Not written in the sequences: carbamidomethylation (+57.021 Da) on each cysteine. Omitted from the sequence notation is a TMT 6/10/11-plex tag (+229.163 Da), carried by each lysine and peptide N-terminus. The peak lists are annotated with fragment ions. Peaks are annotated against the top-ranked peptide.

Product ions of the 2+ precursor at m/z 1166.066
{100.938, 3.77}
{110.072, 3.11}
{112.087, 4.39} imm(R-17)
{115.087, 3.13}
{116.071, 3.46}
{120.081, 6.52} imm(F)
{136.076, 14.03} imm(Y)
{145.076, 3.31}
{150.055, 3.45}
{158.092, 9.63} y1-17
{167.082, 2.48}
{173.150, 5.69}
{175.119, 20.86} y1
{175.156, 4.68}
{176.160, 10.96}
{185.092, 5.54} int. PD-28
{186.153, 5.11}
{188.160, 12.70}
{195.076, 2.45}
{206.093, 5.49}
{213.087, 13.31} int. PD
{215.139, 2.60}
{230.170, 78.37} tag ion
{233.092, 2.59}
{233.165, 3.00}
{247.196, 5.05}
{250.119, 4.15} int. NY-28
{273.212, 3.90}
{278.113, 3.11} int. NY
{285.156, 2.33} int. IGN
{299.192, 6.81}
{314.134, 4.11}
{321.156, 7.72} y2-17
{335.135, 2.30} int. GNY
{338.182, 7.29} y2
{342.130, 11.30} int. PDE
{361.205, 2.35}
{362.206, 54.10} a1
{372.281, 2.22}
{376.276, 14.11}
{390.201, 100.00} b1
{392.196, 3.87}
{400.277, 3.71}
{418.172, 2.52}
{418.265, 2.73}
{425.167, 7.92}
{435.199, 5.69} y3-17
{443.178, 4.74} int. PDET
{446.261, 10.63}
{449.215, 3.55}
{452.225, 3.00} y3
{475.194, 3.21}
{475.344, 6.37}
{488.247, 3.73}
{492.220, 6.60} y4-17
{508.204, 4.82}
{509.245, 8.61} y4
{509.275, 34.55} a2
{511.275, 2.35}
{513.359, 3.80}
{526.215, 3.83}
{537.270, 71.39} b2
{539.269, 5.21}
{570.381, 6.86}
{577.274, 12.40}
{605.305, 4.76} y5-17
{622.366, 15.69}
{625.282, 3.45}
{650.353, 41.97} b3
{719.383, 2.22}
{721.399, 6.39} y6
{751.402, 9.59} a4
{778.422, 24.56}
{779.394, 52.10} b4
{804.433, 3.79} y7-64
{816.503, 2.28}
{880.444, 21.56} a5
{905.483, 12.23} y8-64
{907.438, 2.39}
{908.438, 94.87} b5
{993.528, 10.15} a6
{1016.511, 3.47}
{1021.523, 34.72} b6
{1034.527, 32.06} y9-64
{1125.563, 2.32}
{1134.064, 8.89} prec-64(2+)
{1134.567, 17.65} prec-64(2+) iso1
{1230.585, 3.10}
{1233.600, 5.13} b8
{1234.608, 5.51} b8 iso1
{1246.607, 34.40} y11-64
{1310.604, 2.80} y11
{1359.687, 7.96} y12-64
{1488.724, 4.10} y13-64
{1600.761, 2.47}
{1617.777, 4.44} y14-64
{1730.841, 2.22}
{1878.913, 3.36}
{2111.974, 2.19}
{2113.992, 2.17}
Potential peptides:
  CFIEEIPDETM[+15.9949]VIGNYR: 0.99
Mods: oxidation on M11; Chemical formula: C99[13C]4H160N23[15N]O33S2; Monoisotopic mass: 2330.1126 Da; Backbone bonds with an ion: 12 of 16; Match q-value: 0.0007; Neutral mass: 2330.117 Da; Residues whose order the peaks leave open: P7-D8, E9-M11, V12-I13

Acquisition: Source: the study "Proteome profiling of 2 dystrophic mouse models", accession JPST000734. Sample source (organism): Mus musculus. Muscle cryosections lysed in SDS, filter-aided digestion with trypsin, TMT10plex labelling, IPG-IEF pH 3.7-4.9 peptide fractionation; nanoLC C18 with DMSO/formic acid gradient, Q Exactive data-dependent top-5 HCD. Experimental condition: strain: C57BL/6 background; material: tibialis anterior muscle; health: mixed: healthy and Duchenne muscular dystrophy models; time: 80 weeks of age; multiplexed genotypes: wild type, mdx, mdx52 (3 mice each); fraction: IEF fraction 17. Cleavage enzyme: trypsin. Spectra were acquired by HCD fragmentation; the instrument was Q Exactive.